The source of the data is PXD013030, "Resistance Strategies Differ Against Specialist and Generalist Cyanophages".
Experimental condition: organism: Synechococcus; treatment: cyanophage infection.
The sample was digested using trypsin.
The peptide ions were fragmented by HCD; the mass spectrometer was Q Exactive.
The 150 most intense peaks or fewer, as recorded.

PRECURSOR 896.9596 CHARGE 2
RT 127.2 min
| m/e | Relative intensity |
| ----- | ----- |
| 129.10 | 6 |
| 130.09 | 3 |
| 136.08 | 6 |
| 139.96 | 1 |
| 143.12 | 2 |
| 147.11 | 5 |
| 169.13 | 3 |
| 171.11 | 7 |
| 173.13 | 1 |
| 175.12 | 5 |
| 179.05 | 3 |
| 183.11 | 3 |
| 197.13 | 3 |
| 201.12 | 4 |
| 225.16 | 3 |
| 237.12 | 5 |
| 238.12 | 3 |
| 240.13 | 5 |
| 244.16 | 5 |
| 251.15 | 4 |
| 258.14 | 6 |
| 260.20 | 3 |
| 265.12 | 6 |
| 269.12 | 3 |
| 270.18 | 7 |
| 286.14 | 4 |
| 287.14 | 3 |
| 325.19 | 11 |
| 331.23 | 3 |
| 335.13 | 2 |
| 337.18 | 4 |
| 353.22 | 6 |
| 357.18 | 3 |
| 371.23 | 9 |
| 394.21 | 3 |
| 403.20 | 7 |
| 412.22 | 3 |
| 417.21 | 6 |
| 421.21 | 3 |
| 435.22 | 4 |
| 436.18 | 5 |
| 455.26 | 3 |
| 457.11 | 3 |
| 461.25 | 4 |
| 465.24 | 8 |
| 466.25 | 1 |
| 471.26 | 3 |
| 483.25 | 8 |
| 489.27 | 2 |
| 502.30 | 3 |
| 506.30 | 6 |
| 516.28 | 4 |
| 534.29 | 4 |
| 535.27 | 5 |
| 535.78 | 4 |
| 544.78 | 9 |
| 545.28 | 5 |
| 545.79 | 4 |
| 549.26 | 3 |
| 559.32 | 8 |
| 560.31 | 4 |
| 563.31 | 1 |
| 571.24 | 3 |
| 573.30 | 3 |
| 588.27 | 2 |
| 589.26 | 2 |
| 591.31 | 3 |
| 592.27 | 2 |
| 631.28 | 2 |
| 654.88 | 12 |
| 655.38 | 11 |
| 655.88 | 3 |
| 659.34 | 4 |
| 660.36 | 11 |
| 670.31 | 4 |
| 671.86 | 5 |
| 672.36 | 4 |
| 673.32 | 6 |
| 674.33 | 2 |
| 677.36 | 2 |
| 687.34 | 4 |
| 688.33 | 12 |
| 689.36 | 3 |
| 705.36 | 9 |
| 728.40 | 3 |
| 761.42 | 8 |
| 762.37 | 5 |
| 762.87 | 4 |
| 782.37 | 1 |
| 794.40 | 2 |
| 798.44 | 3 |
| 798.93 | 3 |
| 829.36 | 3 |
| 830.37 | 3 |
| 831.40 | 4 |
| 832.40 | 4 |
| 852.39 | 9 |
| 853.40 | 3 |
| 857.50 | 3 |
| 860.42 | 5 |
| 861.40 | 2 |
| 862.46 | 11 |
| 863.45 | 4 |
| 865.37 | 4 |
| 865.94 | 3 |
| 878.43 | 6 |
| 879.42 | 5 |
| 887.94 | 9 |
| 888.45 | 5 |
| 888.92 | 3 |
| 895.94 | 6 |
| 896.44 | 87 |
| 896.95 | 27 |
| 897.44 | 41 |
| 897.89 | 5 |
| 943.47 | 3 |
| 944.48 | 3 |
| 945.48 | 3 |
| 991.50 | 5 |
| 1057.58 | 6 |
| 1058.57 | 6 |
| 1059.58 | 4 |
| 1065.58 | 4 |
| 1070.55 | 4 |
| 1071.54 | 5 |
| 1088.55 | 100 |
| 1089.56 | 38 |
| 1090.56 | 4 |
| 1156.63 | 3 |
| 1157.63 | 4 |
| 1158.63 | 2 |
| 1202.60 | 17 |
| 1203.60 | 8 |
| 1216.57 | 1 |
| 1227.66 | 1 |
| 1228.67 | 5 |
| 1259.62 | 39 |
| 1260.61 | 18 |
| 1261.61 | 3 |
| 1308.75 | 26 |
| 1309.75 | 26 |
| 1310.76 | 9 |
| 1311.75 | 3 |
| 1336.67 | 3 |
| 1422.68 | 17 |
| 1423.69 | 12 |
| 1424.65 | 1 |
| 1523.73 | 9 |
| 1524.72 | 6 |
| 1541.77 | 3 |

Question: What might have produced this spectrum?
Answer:
- IGVTYGNPETTTGGNALK [0.99]

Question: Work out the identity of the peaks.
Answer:
- y1-H2O, 129.10
- y1-NH3, 130.09
- Imm-Y, 136.08
- a2, 143.12
- y1, 147.11
- b2, 171.11
- internal VT-CO, 173.13
- internal VT-H2O, 183.11
- internal VT, 201.12
- internal TY-CO, 237.12
- internal GVT-H2O, 240.13
- internal GVT, 258.14
- y2, 260.20
- internal TY, 265.12
- internal GNP, 269.12
- b3, 270.18
- y3, 331.23
- internal YGN, 335.13
- b4-H2O, 353.22
- b4, 371.23
- internal GVTY, 421.21
- internal TYGN, 436.18
- y5, 502.30
- a5, 506.30
- b5-H2O, 516.28
- b5, 534.29
- y11 2+, 544.78
- y11 2+ isotope, 545.28
- y6, 559.32
- a6, 563.31
- b6-H2O, 573.30
- b6, 591.31
- y7, 660.36
- a7, 677.36
- b7-H2O, 687.34
- b7-NH3, 688.33
- b7, 705.36
- y8, 761.42
- y15 2+, 762.37
- y15 2+ isotope, 762.87
- y17-H2O 2+, 831.40
- y9, 862.46
- p-H2O 2+, 887.94
- p-H2O 2+ isotope, 888.45
- p 2+, 896.95
- y10, 991.50
- y11-H2O, 1070.55
- y11-NH3, 1071.54
- y11, 1088.55
- y11 isotope, 1089.56
- y11 2nd isotope, 1090.56
- y12, 1202.60
- y12 isotope, 1203.60
- y13, 1259.62
- y13 isotope, 1260.61
- y13 2nd isotope, 1261.61
- y14, 1422.68
- y14 isotope, 1423.69
- y15, 1523.73

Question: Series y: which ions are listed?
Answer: y1, y2, y3, y5, y6, y7, y8, y9, y10, y11, y12, y13, y14 and y15.

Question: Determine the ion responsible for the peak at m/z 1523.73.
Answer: The peak at m/z 1523.73 is assigned to y15, which represents the last 15 residues (TYGNPETTTGGNALK), charge 1+.

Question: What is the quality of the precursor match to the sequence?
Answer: The calculated m/z comes out at 896.9574, for an error of +2.4 ppm.